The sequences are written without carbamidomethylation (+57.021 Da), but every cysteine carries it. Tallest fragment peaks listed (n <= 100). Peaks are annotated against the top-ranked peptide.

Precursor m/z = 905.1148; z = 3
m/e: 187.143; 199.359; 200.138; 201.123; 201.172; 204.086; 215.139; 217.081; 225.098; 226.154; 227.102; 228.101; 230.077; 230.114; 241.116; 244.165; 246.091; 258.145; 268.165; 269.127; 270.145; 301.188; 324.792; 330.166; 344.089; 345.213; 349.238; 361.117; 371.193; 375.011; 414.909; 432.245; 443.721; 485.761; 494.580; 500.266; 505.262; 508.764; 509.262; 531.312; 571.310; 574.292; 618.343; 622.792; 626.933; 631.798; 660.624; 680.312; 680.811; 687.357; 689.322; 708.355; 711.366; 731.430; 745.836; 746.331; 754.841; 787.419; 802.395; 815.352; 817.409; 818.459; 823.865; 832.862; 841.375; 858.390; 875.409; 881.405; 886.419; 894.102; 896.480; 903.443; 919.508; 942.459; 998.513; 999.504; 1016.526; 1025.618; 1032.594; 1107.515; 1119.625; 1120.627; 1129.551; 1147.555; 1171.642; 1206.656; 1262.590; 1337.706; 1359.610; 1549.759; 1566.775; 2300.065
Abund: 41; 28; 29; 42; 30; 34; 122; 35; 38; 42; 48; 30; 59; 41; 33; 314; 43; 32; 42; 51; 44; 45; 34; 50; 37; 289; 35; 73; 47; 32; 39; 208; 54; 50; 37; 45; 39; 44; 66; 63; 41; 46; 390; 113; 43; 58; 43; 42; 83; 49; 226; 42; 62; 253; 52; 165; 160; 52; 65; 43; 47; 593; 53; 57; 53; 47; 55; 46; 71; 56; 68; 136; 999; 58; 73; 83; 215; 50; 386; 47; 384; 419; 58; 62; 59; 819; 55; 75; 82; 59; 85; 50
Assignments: int. LT-CO at 187.143; int. SL at 201.123; int. LT at 215.139; int. TD at 217.081; y2-H2O at 226.154; int. DN at 230.077; b2 at 230.114; y2 at 244.165; int. NM at 246.091; int. DLT at 330.166; y3 at 345.213; int. MDN at 361.117; y4 at 432.245; b9^2 at 508.764; y5 at 531.312; b10^2 at 574.292; y6 at 618.343; b11-H2O^2 at 622.792; b11^2 at 631.798; b12-NH3^2 at 680.312; y7 at 731.430; b13-NH3^2 at 745.836; b7 at 802.395; y8 at 818.459; b15-NH3^2 at 832.862; b15^2 at 841.375; b8-NH3 at 886.419; b8 at 903.443; y9 at 919.508; b9-H2O at 998.513; b9-NH3 at 999.504; b9 at 1016.526; y10 at 1032.594; y11 at 1119.625; y11 13C at 1120.627; b10-H2O at 1129.551; b10 at 1147.555; y12 at 1206.656; b11 at 1262.590; y13 at 1337.706; b12-NH3 at 1359.610; y15 at 1566.775
Proposed peptides: {"QTKDLTDTLMDNMSSLTSLSVSTPK": "99%"}
Chemical formula: C112H193N29O44S2 | Theoretical neutral mass: 2712.3198 Da | Matched intensity: 73% | From protein: SCY1-like protein 2 (SCYL2, Q6P3W7) | Protein positions: 715-739 | Protein's organism: Homo sapiens | Neutral mass: 2712.323 Da

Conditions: The analysed material came from Homo sapiens. Sample conditions: strain: A549; material: cells; treatment: TNF-alpha; extract: FLAG-TNF receptor complex pull-down, in-gel digestion; method: SILAC labelling; fraction: 3. Proteolytic enzyme: trypsin. Spectra were acquired by HCD fragmentation.